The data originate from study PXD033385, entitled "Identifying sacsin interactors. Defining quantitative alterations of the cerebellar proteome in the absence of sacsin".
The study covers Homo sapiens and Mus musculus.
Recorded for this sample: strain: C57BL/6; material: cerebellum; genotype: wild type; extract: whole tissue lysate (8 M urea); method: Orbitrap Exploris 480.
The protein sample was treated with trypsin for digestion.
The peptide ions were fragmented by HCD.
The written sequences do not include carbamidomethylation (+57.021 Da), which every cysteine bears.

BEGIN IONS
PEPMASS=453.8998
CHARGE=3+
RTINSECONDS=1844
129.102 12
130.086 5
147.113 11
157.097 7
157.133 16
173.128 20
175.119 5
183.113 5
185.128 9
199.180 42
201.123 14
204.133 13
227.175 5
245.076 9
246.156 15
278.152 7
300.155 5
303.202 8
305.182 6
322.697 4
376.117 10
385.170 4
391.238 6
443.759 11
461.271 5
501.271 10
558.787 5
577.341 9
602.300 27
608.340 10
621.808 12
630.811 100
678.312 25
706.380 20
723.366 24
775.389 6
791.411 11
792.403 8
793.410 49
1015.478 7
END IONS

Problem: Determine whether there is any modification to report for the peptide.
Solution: Nope.

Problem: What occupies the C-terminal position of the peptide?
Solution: Arginine, symbol R.

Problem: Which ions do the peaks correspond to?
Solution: 175.12 = y1 +R, 246.16 = y2 +A, 322.70 = y5^2+ +RIE, 443.76 = y7^2+ +LE, 501.27 = y8^2+ +D, 558.79 = y9^2+ +D, 602.30 = y10^2+ +S, 630.81 = y11^2+ +G, 157.10 = b2 +VG, 621.81 = y11-18^2+, 129.10 = a2

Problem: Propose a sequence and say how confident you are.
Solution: VGSDDLERIEAR
Assignment confidence: very strong

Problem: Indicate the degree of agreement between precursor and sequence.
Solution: That is an error of -1.1 ppm, since the calculated m/z is 453.9003.

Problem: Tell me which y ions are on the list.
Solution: y1, y2, y5, y7, y8, y9, y10 and y11.

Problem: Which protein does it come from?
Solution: PH and SEC7 domain-containing protein 2 (PSD2, Q9BQI7, Homo sapiens), residues 721 to 732 (shared; other genes: 1).

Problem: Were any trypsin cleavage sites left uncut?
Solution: 1 skipped, after R8.